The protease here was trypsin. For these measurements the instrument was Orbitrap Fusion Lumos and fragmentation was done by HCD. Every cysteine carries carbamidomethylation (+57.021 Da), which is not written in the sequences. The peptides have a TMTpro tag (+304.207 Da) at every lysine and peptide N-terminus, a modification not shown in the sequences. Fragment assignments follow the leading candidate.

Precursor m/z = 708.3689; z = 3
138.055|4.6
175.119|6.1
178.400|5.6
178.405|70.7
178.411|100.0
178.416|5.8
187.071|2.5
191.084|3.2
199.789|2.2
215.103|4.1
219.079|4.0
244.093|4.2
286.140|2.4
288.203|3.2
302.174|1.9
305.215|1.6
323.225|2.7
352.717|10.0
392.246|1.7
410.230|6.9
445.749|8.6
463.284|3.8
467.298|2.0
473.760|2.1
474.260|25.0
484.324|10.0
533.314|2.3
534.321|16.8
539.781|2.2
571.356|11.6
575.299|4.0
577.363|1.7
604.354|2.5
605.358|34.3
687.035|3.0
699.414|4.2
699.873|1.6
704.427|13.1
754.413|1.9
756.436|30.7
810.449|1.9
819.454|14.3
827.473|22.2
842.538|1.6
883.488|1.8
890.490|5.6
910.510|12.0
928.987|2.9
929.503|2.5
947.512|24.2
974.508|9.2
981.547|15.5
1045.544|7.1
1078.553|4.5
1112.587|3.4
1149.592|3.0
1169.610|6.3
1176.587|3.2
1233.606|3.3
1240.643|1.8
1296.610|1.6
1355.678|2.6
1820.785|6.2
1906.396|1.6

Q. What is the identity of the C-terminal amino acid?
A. Arginine (R).

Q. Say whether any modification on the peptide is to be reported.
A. Yes; oxidation on M11.

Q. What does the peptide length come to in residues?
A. Residue count: 19.

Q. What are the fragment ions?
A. 175.12 -> y1+; 288.20 -> y2+; 484.32 -> y4+; 571.36 -> y5+; 699.41 -> y6+; 756.44 -> y7+; 827.47 -> y8+; 974.51 -> y9+; 1045.54 -> y10+; 1176.59 -> y11+; 1233.61 -> y12+; 392.25 -> b1+; 463.28 -> b2+; 534.32 -> b3+; 605.36 -> b4+; 704.43 -> b5+; 819.45 -> b6+; 890.49 -> b7+; 947.51 -> b8+; 1078.55 -> b9+; 1149.59 -> b10+; 467.30 -> y4-NH3+; 810.45 -> y8-NH3+; 910.51 -> y9-CH4SO+; 981.55 -> y10-CH4SO+; 1112.59 -> y11-CH4SO+; 1169.61 -> y12-CH4SO+; 1240.64 -> y13-CH4SO+; 1355.68 -> y14-CH4SO+; 929.50 -> b8-H2O+; 577.36 -> a4+; 687.04 -> precursor-CH4SO+++; 187.07 -> DA internal; 191.08 -> AM[Oxidation]-CO internal; 215.10 -> VD internal; 219.08 -> AM[Oxidation] internal; 244.09 -> DAG internal; 286.14 -> AVD internal; 305.22 -> intact tag

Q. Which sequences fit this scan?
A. SAAAVDAGMAM[Oxidation]AGQSPVLR, 0.99

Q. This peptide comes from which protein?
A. Polypyrimidine tract-binding protein 1 (PTBP1, P26599), residues 167 to 185.

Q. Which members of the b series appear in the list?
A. b1, b2, b3, b4, b5, b6, b7, b8, b9 and b10.

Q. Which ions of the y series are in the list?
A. y1, y2, y4, y5, y6, y7, y8, y9, y10, y11 and y12.

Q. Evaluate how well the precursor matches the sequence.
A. Expected m/z 708.3685; deviation +0.6 ppm.